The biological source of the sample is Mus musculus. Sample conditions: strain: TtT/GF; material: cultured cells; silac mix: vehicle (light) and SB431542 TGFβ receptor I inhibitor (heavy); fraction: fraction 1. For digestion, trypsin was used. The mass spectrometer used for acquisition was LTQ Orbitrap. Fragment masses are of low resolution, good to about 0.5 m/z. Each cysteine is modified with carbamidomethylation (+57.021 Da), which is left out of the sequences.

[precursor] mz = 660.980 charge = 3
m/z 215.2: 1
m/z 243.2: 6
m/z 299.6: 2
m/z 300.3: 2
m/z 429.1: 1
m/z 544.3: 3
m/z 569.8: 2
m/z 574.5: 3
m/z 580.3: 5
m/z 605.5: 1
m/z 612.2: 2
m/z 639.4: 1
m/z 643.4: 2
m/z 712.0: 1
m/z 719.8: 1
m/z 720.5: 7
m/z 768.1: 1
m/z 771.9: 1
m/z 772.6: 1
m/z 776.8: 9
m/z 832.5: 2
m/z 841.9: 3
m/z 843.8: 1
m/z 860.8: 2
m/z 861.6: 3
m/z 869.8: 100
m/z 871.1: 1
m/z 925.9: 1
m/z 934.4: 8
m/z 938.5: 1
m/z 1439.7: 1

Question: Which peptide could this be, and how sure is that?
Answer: IEWLESHQDADIEDFK[+6.0201], 99%

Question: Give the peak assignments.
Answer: {"b2": 243.2, "y2": 300.3, "y4": 544.3, "y14-H2O(3+)": 574.5, "y14(3+)": 580.3, "a5": 643.4, "y12(2+)": 720.5, "y13(2+)": 776.8, "y14(2+)": 869.8, "y15(2+)": 934.4, "y12": 1439.7}

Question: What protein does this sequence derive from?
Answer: Endoplasmic reticulum chaperone BiP (Hspa5, P20029), residues 603 to 618.

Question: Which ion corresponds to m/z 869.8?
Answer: The ion y14(2+) accounts for m/z 869.8: the last 14 residues (WLESHQDADIEDFK), charge 2+.

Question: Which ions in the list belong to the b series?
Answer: b2.

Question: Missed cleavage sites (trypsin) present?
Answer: There are none.